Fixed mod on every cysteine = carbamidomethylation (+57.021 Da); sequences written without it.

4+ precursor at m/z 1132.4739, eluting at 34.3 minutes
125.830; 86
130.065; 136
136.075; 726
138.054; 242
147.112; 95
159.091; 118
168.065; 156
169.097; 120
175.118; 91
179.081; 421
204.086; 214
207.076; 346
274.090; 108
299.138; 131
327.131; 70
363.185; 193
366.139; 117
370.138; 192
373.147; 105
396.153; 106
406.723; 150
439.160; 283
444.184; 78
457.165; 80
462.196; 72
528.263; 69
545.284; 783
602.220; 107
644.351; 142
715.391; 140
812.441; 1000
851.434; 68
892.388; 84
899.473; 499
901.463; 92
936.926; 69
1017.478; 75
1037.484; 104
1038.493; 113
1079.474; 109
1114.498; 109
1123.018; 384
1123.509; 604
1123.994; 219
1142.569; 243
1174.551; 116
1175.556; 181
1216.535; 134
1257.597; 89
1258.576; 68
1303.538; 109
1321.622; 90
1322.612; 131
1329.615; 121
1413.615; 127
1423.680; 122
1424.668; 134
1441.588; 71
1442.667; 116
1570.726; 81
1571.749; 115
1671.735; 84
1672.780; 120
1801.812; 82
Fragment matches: 136.075 -> Imm-Y, 159.091 -> Imm-W, 169.097 -> internal PA, 175.118 -> y1, 179.081 -> a1, 207.076 -> b1, 299.138 -> internal YY-CO, 327.131 -> internal YY, 370.138 -> b2, 406.723 -> y7++, 439.160 -> b3-H2O, 457.165 -> b3, 545.284 -> y4, 602.220 -> b4-H2O, 644.351 -> y5, 715.391 -> y6, 812.441 -> y7, 899.473 -> y8, 1017.478 -> y17++, 1142.569 -> y10, 1257.597 -> y11, 1413.615 -> y24++
Peptide matches:
* [Carbamyl]-YYSYYCDEHFETPSGSYWDHIHCTQDGWSPAVPCLR | 40%
Observed mass: 4525.866 Da

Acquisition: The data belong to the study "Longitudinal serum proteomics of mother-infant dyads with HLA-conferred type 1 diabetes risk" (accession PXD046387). The sample comes from Homo sapiens. Serum diluted in 8 M urea, reduced (DTT), alkylated (IAA), trypsin digested, SepPak desalted; 500 ng on EASY-nLC 1200 with 40 cm C18 column, Q Exactive HF, data-dependent top-15 HCD. The sample: material: serum; clinical group: HLA-conferred type 1 diabetes risk; time: time of delivery. Protease: trypsin. Mass spectrometer: Q Exactive HF. Fragmentation method: HCD.